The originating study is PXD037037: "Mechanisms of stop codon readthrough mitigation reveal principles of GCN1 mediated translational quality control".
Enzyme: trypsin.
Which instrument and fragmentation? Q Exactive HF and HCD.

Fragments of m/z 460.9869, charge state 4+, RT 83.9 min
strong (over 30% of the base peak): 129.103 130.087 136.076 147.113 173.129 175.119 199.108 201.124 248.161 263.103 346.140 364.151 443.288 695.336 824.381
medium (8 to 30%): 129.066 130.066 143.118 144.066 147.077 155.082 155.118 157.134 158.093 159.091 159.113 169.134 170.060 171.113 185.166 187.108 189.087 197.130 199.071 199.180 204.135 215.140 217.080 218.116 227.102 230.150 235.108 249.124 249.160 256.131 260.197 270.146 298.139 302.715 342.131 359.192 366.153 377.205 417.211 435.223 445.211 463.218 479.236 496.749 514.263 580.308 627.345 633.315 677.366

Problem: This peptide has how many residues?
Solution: The peptide has 16 residues.

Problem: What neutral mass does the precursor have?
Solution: 1839.918 Da, the result of (m/z minus 1.00728) times 4.

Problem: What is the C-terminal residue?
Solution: K, lysine.

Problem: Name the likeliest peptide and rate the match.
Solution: FDTVLSSVNNHLHETK
Chance of being right: 0.99
Other possibilities: -

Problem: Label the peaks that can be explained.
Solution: 129.103 (y1-H2O), 130.087 (y1-NH3), 147.113 (y1), 230.150 (y2-H2O), 235.108 (a2), 248.161 (y2), 249.124 (y4-NH3++), 263.103 (b2), 346.140 (b3-H2O), 359.192 (y3-H2O), 364.151 (b3), 366.153 (internal NNH), 377.205 (y3), 435.223 (a4), 445.211 (b4-H2O), 463.218 (b4), 479.236 (internal NNHL), 496.749 (y8++), 514.263 (y4), 627.345 (y5), 633.315 (y11++)

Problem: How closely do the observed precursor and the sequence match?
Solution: The computed m/z is 460.9852; the error is therefore +3.8 ppm.

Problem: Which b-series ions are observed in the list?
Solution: b2, b3 and b4.

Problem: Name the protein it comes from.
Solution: Copine family protein 1 (cpna-1, H2KYS8, Caenorhabditis elegans), residues 146 to 161.

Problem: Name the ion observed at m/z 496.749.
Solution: At m/z 496.749 the ion is y8++, which denotes the last 8 residues (NNHLHETK), charge 2+.